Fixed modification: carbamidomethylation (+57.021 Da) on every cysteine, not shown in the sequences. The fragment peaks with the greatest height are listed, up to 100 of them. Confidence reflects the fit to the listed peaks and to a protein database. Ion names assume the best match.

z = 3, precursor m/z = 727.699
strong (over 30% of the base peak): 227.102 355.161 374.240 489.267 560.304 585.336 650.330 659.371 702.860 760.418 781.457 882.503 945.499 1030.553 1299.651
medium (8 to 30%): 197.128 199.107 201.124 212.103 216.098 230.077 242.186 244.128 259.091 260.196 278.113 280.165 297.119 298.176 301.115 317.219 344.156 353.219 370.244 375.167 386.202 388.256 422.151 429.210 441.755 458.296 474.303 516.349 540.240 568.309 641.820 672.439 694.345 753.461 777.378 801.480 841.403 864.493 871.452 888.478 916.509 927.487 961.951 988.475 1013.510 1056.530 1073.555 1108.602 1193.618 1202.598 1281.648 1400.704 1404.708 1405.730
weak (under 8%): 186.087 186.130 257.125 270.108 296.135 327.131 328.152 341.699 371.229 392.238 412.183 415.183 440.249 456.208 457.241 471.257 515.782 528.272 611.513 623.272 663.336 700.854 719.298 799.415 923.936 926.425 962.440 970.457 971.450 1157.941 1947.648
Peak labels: {"242.186": "b2+", "317.219": "y3+", "353.219": "b3-H2O+", "370.244": "y4-H2O+", "371.229": "b3+", "375.167": "int. YNP", "388.256": "y4+", "392.238": "y8-H2O++", "429.210": "b7-NH3++", "515.782": "y10++", "516.349": "y5+", "663.336": "b5+", "672.439": "y7+", "694.345": "y13-NH3++", "702.860": "y13++", "777.378": "b6+", "801.480": "y8+", "841.403": "y15++", "916.509": "y9+", "923.936": "b16-H2O++", "961.951": "y17-NH3++", "970.457": "y17++", "971.450": "b8-NH3+", "988.475": "b8+", "1030.553": "y10+", "1193.618": "y11+", "1404.708": "y13+"}
Suggested sequence: LKEEYNPNYNDEGVKAAVK - 99%
Theoretical neutral mass: 2180.0750 Da; Share of listed intensity explained: 22%; Cleavages seen: 13 of 18; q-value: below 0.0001; From protein: Glucosidase 2 subunit beta (CTHT_0046400, G0S9M2); Location: 278-296; Measured neutral mass: 2180.075 Da

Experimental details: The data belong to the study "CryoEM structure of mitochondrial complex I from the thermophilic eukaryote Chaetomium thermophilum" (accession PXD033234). Sample source (organism): Thermochaetoides thermophila. Sample conditions: material: purified mitochondrial complex I. Digestion: trypsin. Spectra were recorded on Orbitrap Fusion Lumos using HCD fragmentation.